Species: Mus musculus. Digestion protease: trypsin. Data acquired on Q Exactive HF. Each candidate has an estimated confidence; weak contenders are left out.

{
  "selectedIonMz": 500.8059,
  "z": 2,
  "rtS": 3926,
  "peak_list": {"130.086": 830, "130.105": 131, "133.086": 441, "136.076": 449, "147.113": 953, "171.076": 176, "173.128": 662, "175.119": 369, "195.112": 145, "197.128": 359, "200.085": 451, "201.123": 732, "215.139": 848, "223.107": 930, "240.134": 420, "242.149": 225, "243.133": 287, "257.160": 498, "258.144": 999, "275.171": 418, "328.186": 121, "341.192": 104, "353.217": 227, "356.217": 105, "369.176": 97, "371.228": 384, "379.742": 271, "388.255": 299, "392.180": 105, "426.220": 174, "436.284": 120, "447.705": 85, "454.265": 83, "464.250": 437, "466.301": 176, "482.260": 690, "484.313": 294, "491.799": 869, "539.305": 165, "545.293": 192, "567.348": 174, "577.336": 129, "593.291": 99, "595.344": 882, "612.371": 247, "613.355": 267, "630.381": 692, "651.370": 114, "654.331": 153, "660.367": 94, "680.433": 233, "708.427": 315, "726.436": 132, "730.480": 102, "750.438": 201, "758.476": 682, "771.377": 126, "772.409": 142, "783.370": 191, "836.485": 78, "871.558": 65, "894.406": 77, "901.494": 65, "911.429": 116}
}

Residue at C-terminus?
K = lysine.

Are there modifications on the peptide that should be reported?
No, there is none to report.

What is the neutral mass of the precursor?
The expression (m/z − 1.00728) × 2 evaluates to 999.597 Da.

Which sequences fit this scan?
ELKELIQK
Certainty: 0.98

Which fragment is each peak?
y(1)-NH3 130.086
y(1) 147.113
a(2) 215.139
IQ internal 242.149
b(2) 243.133
y(2)-H2O 257.160
y(2)-NH3 258.144
y(2) 275.171
b(3)-H2O 353.217
ELI internal 356.217
b(3) 371.228
y(6)^2 379.742
y(3) 388.255
y(7)^2 436.284
b(4)-H2O 482.260
y(4)-NH3 484.313
p-H2O^2 491.799
b(5)-H2O 595.344
y(5)-H2O 612.371
b(5) 613.355
y(5) 630.381
b(6)-H2O 708.427
b(6) 726.436
y(6) 758.476
b(7)-H2O 836.485
y(7) 871.558

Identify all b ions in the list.
b2, b3, b5 and b6.

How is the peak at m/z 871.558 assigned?
m/z 871.558, ion y(7), the last 7 residues (LKELIQK), charge 1+.

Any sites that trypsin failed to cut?
1 skipped, after K3.

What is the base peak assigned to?
m/z 258.144: y(2)-NH3, the last 2 residues (QK), charge 1+ after loss of ammonia.